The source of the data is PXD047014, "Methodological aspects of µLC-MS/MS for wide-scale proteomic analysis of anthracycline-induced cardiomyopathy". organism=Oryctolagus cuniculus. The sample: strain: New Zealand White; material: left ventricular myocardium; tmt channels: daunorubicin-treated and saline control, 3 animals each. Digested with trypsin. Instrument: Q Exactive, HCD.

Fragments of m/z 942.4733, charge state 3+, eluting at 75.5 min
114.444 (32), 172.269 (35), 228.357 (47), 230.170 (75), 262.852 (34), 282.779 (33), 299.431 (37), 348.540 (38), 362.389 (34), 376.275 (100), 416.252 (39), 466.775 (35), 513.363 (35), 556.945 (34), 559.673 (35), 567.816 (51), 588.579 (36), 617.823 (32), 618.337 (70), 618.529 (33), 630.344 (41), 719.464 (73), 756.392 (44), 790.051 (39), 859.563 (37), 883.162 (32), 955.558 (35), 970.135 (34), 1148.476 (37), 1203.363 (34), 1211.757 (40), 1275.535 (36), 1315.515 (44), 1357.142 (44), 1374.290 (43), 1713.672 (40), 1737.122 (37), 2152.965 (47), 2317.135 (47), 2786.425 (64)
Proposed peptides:
#1 [TMT6plex]-EK[TMT6plex]DTMATFEC[Methylthio]ETSEPFVK[TMT6plex] (90%)
PTMs: a TMT 6/10/11-plex tag on the N-terminus, a TMT 6/10/11-plex tag on K2, methylthio (MMTS) blocking on C10 and a TMT 6/10/11-plex tag on K18
Chemical formula: C115[13C]12H200N23[15N]3O39S3
Mass error: +1.4 ppm
Intensity explained: 28%
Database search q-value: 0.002
Protein: Titin (Q28633)
Location: 914-931
Species: Oryctolagus cuniculus
Fragment annotation: 230.170 cleaved tag | 376.275 y1+ | 416.252 b3++ | 466.775 b4++ | 567.816 b6++ | 618.337 b7++ | 719.464 y4+ | 756.392 b9++